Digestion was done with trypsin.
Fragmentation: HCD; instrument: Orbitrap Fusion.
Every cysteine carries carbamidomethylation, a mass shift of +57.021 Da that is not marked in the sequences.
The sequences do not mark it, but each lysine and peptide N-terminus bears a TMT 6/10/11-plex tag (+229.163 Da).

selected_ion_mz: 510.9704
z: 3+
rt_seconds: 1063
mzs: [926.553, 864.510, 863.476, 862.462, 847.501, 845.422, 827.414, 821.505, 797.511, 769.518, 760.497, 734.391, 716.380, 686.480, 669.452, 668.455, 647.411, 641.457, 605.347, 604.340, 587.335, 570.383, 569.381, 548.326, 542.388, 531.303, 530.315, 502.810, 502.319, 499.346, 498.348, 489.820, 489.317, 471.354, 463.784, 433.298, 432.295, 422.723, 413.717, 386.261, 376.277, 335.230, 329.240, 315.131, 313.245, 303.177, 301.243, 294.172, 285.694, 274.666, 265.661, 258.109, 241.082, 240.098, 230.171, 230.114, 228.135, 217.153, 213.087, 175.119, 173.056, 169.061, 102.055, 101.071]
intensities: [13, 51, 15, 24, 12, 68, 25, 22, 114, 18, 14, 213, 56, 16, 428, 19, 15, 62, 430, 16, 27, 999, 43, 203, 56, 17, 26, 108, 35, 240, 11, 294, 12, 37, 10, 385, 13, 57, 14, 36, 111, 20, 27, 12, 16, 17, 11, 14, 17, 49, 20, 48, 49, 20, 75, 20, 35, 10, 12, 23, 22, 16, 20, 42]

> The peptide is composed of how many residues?
11 amino acid residues.

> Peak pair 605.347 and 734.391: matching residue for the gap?
Observed 129.044, residue mass 129.043, matched to glutamate (E).

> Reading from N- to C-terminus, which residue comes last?
It is lysine (K).

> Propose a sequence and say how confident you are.
VGLAVQEGN(deam)GK
Estimated confidence: confident

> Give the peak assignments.
- y_1, 376.277
- y_2, 433.298
- y_2²⁺, 217.153
- y_3, 548.326
- y_3²⁺, 274.666
- y_4, 605.347
- y_4²⁺, 303.177
- y_5, 734.391
- b_1, 329.240
- b_2, 386.261
- b_3, 499.346
- b_4, 570.383
- b_5, 669.452
- b_6, 797.511
- b_7, 926.553
- y_3-H2O, 530.315
- y_3-NH3, 531.303
- y_4-H2O, 587.335
- y_5-H2O, 716.380
- y_6-NH3, 845.422
- y_6-H2O²⁺, 422.723
- a_1, 301.243
- a_3, 471.354
- a_4, 542.388
- a_5, 641.457
- a_6, 769.518
- internal-GN(deam), 173.056
- internal-VQ, 228.135
- internal-QE-CO, 230.114
- internal-QE-H2O, 240.098
- internal-QE, 258.109
- internal-QEG, 315.131
- Imm-Q, 101.071
- Imm-E, 102.055
- cleaved tag, 230.171

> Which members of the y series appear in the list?
y1, y2, y3, y4 and y5.

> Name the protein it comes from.
Uncharacterized protein (CHLRE_17g734450v5, A8IW44), residues 54 to 64.